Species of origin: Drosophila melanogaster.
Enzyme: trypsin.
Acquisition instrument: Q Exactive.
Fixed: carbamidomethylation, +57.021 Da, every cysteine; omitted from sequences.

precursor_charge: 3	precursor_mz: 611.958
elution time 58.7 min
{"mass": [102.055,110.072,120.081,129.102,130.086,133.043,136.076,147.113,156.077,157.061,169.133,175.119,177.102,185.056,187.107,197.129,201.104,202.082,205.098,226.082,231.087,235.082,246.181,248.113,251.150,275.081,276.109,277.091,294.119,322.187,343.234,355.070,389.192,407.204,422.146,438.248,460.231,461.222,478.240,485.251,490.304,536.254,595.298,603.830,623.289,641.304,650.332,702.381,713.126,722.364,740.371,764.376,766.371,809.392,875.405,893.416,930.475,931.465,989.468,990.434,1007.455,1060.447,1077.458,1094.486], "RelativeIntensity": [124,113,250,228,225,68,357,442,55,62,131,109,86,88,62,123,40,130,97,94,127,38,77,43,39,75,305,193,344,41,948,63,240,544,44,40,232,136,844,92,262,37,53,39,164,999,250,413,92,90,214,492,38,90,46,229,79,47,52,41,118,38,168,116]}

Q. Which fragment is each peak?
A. 147.113 [y1 +K]; 246.181 [y2 +V]; 343.234 [y3 +P]; 490.304 [y4 +F]; 650.332 [y5 +C]; 764.376 [y6 +N]; 893.416 [y7 +E]; 1007.455 [y8 +N]; 1094.486 [y9 +S]; 157.061 [b1 +[Acetyl]-N]; 294.119 [b2 +H]; 407.204 [b3 +I]; 478.240 [b4 +A]; 641.304 [b5 +Y]; 740.371 [b6 +V]; 129.102 [y1-H2O]; 130.086 [y1-NH3]; 875.405 [y7-H2O]; 990.434 [y8-NH3]; 1077.458 [y9-NH3]; 276.109 [b2-H2O]; 277.091 [b2-NH3]; 389.192 [b3-H2O]; 460.231 [b4-H2O]; 623.289 [b5-H2O]; 722.364 [b6-H2O]; 809.392 [b7-H2O]; 169.133 [int. PV-CO]; 187.107 [int. VS]; 197.129 [int. PV]; 202.082 [int. SN]; 251.150 [int. HI]; 275.081 [int. NC]; 322.187 [int. HIA]; 422.146 [int. NCF]; 485.251 [int. HIAY]; 102.055 [Imm-E]; 110.072 [Imm-H]; 120.081 [Imm-F]; 133.043 [Imm-C(cam)]; 136.076 [Imm-Y]

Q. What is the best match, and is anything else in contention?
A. [Acetyl]-NHIAYVSNENCFPVK
ID confidence: probable
Could also be: n/a

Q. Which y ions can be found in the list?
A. y1, y2, y3, y4, y5, y6, y7, y8 and y9.